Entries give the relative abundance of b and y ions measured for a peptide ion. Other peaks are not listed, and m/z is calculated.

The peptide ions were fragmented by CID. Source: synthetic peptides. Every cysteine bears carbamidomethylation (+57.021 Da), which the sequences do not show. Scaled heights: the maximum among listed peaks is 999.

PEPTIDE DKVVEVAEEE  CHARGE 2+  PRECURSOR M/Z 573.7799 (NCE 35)
244.129 30 b2
277.103 130 y2
286.158 10 b5 2+
343.198 60 b3
371.211 10 b7 2+
406.146 110 y3
435.732 20 b8 2+
442.266 519 b4
477.183 739 y4
500.253 80 b9 2+
516.266 50 y9 2+
670.377 999 b6
705.294 490 y6
741.414 250 b7
804.362 70 y7
870.457 260 b8
903.431 60 y8
999.499 190 b9

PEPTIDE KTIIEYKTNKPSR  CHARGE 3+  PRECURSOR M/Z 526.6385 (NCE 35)
175.119 10 y1
230.150 20 b2
301.174 10 y5 2+
343.234 30 b3
351.698 90 y6 2+
359.204 150 y3
415.746 20 y7 2+
456.318 20 b4
487.299 50 y4
489.287 20 b8 2+
497.277 390 y8 2+
561.799 140 y9 2+
585.361 60 b5
601.342 100 y5
610.356 80 b10 2+
618.341 260 y10 2+
674.883 500 y11 2+
702.389 140 y6
725.407 999 y12 2+
748.424 30 b6
830.484 20 y7
876.519 40 b7
993.548 20 y8
1091.609 10 b9
1122.590 10 y9

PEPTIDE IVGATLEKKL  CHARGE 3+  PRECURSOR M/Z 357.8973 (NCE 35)
213.160 80 b2
341.218 10 b4
430.266 999 y8 2+
479.800 180 y9 2+

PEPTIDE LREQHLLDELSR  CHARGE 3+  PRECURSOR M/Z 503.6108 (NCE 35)
175.119 20 y1
262.151 40 y2
270.192 10 b2
310.156 30 y5 2+
332.680 659 b5 2+
366.698 40 y6 2+
375.235 619 y3
389.222 769 b6 2+
399.235 150 b3
423.240 70 y7 2+
445.764 460 b7 2+
491.769 100 y8 2+
527.294 110 b4
555.799 40 y9 2+
567.799 140 b9 2+
619.305 829 y5
620.320 250 y10 2+
624.341 50 b10 2+
664.353 629 b5
667.857 30 b11 2+
732.389 999 y6
777.437 50 b6
845.473 180 y7

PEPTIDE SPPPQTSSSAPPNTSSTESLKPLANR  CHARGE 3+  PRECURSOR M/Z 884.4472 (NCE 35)
570.336 316 y5
698.431 105 y6
811.515 158 y7
856.452 947 y16 2+
898.547 53 y8
935.487 105 y18 2+
940.437 210 b10
979.003 210 y19 2+
1022.519 316 y20 2+
1073.043 158 y21 2+
1128.637 53 y10
1185.598 473 y23 2+
1234.125 999 y24 2+

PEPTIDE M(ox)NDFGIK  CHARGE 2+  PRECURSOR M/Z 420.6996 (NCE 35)
147.113 500 y1
260.197 166 y2
262.086 250 b2
317.218 416 y3
347.182 42 y6 2+
377.113 416 b3
464.287 583 y4
524.181 83 b4
579.314 624 y5
581.202 42 b5
693.357 999 y6
694.286 500 b6

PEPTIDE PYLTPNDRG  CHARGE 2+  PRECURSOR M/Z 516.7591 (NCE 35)
232.140 30 y2
261.123 490 b2
374.207 290 b3
461.210 20 y4
468.233 10 y8 2+
475.255 270 b4
479.243 40 b8 2+
558.263 869 y5
659.311 819 y6
772.395 999 y7
801.378 30 b7
935.458 120 y8

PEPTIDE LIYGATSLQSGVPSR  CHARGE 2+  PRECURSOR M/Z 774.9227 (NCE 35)
227.175 10 b2
359.204 939 y3
390.239 10 b3
458.272 70 y4
515.294 110 y5
516.278 10 y10 2+
518.297 70 b5
551.796 10 y11 2+
602.326 250 y6
619.345 90 b6
661.839 619 y13 2+
706.377 80 b7
718.381 20 y14 2+
730.384 330 y7
819.461 90 b8
843.468 220 y8
930.500 340 y9
947.520 120 b9
1031.548 190 y10
1034.552 120 b10
1091.573 60 b11
1102.585 60 y11
1159.607 130 y12
1190.642 999 b12
1287.694 10 b13
1322.670 90 y13
1374.726 40 b14

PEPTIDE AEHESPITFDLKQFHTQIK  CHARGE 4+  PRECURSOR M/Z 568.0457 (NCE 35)
201.087 20 b2
313.685 20 y5 2+
326.140 240 b6 2+
338.146 40 b3
381.561 80 y9 3+
382.682 60 b7 2+
388.255 20 y3
419.903 50 y10 3+
433.206 150 b8 2+
451.248 10 y7 2+
467.188 40 b4
468.926 170 y11 3+
489.303 100 y4
499.584 30 b13 3+
502.609 360 y12 3+
506.740 40 b9 2+
515.296 80 y8 2+
540.303 20 y13 3+
548.607 20 b14 3+
554.221 90 b5
571.838 40 y9 2+
572.654 40 y14 3+
594.293 40 b15 3+
601.665 60 y15 3+
620.796 80 b11 2+
626.362 40 y5
629.351 330 y10 2+
644.679 40 y16 3+
651.273 90 b6
670.662 20 b17 3+
684.843 100 b12 2+
690.365 390 y17 3+
702.885 629 y11 2+
708.357 40 b18 3+
733.380 10 y18 3+
748.873 20 b13 2+
753.409 999 y12 2+
764.357 160 b7
773.430 30 y6
809.951 30 y13 2+
822.407 20 b14 2+
858.478 30 y14 2+
865.405 50 b8
901.489 30 y7
1127.500 20 b10

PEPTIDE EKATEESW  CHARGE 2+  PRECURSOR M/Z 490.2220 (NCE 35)
205.097 879 y1
258.145 40 b2
292.129 999 y2
329.182 60 b3
388.177 60 b7 2+
421.172 460 y3
425.701 20 y7 2+
430.230 100 b4
550.214 340 y4
559.272 140 b5
651.262 160 y5
688.315 200 b6
722.299 420 y6
775.347 460 b7

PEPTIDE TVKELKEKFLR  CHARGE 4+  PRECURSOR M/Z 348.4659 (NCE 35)
175.119 30 y1
201.123 40 b2
218.139 70 y3 2+
274.173 20 y6 3+
282.187 20 y4 2+
286.176 100 b5 2+
288.203 90 y2
311.868 999 y7 3+
319.531 10 b8 3+
329.218 30 b3
397.580 500 y9 3+
406.248 20 b10 3+
410.756 90 y6 2+
414.745 20 b7 2+
430.603 230 y10 3+
435.271 60 y3
458.261 150 b4
467.298 30 y7 2+
478.792 50 b8 2+
531.819 40 y8 2+
595.866 10 y9 2+

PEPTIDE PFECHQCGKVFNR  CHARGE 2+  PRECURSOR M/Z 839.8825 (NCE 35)
245.128 50 b2
289.162 110 y2
374.171 170 b3
400.163 20 b6 2+
436.230 559 y3
504.756 10 y8 2+
534.202 220 b4
535.299 609 y4
572.737 20 b9 2+
573.285 190 y9 2+
622.271 30 b10 2+
653.301 579 y10 2+
663.394 160 y5
671.261 450 b5
695.805 20 b11 2+
717.822 629 y11 2+
720.415 539 y6
752.827 40 b12 2+
791.356 609 y12 2+
799.319 529 b6
880.446 999 y7
959.350 250 b7
1008.504 949 y8
1016.371 90 b8
1144.466 410 b9
1145.563 909 y9
1243.535 160 b10
1305.594 330 y10
1390.603 150 b11
1434.636 110 y11
1504.646 160 b12
1581.705 10 y12